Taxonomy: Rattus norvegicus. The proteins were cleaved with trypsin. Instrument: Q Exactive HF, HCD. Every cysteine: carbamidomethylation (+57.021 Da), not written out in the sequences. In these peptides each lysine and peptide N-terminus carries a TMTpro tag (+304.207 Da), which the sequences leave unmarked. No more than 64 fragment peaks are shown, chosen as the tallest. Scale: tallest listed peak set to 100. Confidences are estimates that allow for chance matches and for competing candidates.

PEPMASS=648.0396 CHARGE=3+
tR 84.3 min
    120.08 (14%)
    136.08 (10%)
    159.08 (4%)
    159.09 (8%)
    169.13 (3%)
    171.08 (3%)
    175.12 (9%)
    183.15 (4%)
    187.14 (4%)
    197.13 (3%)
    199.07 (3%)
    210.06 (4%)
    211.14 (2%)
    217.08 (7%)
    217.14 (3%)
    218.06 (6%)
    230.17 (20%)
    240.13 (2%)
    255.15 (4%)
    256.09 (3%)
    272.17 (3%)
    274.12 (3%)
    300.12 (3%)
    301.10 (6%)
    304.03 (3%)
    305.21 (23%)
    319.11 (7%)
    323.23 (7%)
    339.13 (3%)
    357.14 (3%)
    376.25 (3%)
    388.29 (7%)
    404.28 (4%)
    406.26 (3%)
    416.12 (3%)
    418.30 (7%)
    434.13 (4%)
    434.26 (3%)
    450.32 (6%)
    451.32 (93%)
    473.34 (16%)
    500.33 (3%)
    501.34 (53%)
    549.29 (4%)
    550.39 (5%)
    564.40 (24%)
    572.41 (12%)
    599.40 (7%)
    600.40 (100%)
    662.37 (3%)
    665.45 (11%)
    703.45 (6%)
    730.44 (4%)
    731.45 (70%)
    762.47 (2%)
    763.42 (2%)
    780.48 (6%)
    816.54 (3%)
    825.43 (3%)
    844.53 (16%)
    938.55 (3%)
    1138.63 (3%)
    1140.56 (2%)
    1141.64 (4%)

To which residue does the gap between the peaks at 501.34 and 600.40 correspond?
The distance between the peaks is 99.06, which fits the residue mass of valine (V), 99.07.

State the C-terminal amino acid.
Lysine, symbol K.

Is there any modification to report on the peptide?
No, none to report.

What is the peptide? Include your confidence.
PVVMLCGTDTIK, secure

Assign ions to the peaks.
int. GT 159.08, int. TD-18 199.07, int. TD 217.08, int. CG 218.06, int. LC 274.12, int. CGT-18 301.10, intact tag 305.21, int. CGT 319.11, int. CGTD 434.13, y1 451.32, a2 473.34, b2 501.34, y2 564.40, a3 572.41, b3 600.40, y3 665.45, a4 703.45, b4 731.45, y4-18 762.47, y4 780.48, a5 816.54, b5 844.53, y6 938.55

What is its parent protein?
Cytochrome P450 2B1 (Cyp2b1, P00176), residues 74 to 85 (other genes whose proteins hold it: 3).